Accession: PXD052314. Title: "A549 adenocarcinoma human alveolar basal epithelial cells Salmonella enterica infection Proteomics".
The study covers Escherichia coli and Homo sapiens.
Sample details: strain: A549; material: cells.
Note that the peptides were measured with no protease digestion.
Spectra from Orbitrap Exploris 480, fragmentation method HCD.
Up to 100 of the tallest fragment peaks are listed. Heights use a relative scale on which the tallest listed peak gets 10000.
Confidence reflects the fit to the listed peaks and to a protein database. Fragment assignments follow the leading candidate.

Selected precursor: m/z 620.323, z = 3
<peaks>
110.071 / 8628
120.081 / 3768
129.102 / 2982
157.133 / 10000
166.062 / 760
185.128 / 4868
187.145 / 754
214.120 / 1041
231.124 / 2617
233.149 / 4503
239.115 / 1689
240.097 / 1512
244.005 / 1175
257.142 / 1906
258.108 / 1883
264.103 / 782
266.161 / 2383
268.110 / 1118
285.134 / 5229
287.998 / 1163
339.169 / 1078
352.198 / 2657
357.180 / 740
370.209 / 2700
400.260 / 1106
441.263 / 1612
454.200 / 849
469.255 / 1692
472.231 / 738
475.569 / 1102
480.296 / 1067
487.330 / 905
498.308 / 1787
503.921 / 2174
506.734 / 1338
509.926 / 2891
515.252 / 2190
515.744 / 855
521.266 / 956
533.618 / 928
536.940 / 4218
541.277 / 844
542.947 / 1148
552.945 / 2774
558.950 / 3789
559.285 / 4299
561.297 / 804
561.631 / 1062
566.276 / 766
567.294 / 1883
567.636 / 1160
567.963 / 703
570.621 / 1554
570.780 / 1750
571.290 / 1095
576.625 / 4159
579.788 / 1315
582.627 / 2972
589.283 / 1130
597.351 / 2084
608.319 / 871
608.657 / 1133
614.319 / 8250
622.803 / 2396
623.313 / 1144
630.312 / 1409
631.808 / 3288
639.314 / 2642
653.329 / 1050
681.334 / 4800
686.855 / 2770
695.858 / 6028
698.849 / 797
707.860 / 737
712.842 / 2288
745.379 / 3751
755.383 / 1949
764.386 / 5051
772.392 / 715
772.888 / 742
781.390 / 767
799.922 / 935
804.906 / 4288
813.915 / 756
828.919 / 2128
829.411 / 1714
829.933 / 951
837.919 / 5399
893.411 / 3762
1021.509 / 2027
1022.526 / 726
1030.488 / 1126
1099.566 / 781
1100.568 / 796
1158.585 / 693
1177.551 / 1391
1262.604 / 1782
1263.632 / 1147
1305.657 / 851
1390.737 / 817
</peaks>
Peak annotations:
y2	233.15
y3	370.21
y4	498.31
y11	1262.60
y11++	631.81
y12++	695.86
y13++	764.39
y13+++	509.93
y14++	837.92
y14+++	558.95
b2	185.13
b4	469.26
b5	597.35
b12++	681.33
b13++	745.38
b14++	813.92
y3-H2O	352.20
y4-H2O	480.30
y6-NH3	653.33
y7-H2O	781.39
y10-H2O++	541.28
y11-H2O++	622.80
y12-H2O++	686.86
y13-H2O++	755.38
y14-H2O++	828.92
y14-NH3++	829.41
b14-H2O++	804.91
a2	157.13
a4	441.26
precursor-H2O+++	614.32
internal HT	239.12
internal FH-CO	257.14
internal HK	266.16
internal FH	285.13
Imm-H	110.07
Imm-F	120.08
y14+++ isotope	559.29
Top hit: AIFHKYSGREGDKHTL
Probability correct: 99%
Monoisotopic mass: 1857.9486 Da | Bond coverage: 7 of 15 | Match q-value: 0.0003 | From protein: Protein S100-A6 (S100A6, P06703) | Species: Homo sapiens